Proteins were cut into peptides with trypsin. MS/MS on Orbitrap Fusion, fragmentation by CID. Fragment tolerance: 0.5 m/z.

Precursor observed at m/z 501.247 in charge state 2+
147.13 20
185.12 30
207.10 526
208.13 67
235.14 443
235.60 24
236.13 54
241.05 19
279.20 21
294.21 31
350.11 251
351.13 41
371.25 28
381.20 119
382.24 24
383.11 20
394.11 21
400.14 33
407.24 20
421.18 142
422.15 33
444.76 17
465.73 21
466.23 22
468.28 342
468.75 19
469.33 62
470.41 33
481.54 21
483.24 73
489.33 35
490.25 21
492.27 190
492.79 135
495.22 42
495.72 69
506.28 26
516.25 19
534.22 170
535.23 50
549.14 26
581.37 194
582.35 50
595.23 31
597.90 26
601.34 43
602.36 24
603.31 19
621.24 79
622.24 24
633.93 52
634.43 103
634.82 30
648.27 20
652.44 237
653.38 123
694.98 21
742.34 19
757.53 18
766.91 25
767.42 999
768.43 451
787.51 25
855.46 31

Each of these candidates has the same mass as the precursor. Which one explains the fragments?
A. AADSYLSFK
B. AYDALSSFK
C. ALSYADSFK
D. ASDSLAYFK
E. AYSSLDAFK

AYDALSSFK, listed as B.

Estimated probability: 0.99
Peak identities: y1 at 147.13 | y2 at 294.21 | y3 at 381.20 | y4 at 468.28 | y5 at 581.37 | y6 at 652.44 | y7 at 767.42 | y8^2+ at 465.73 | b2 at 235.14 | b3 at 350.11 | b4 at 421.18 | b5 at 534.22 | b6 at 621.24 | b8 at 855.46 | y6-H2O at 634.43 | b5-H2O at 516.25 | a2 at 207.10 | a5 at 506.28 | precursor-H2O^2+ at 492.27 | b3 M+1 at 351.13 | y3 M+1 at 382.24 | b4 M+1 at 422.15 | b5 M+1 at 535.23 | y5 M+1 at 582.35 | b6 M+1 at 622.24 | y6 M+1 at 653.38 | y7 M+1 at 768.43